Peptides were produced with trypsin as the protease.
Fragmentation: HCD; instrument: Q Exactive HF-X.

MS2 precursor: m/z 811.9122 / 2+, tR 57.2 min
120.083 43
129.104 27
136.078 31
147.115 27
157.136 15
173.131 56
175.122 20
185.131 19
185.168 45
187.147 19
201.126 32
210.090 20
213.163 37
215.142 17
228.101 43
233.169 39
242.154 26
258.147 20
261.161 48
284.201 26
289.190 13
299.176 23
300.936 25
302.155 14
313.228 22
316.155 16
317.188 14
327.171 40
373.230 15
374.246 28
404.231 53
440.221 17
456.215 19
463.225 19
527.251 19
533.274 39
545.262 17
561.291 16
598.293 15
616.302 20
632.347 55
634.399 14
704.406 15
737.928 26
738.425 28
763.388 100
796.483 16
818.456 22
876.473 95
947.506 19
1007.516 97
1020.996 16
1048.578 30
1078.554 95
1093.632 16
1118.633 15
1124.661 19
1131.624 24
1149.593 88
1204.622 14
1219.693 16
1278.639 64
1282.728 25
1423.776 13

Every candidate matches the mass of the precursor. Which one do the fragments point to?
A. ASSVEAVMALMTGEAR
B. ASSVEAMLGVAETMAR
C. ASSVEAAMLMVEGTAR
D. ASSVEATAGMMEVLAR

ASSVEAAMLMVEGTAR, option C. For the b and y ions, the match counts are 6 for A, 6 for B, 12 for C and 5 for D.

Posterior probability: 0.99
What each peak is: 175.122 y(1), 228.101 b(3)-18, 316.155 int(SVE), 327.171 b(4)-18, 404.231 y(4), 456.215 b(5)-18, 527.251 b(6)-18, 533.274 y(5), 545.262 b(6), 598.293 b(7)-18, 616.302 b(7), 632.347 y(6), 763.388 y(7), 876.473 y(8), 1007.516 y(9), 1078.554 y(10), 1149.593 y(11), 1278.639 y(12)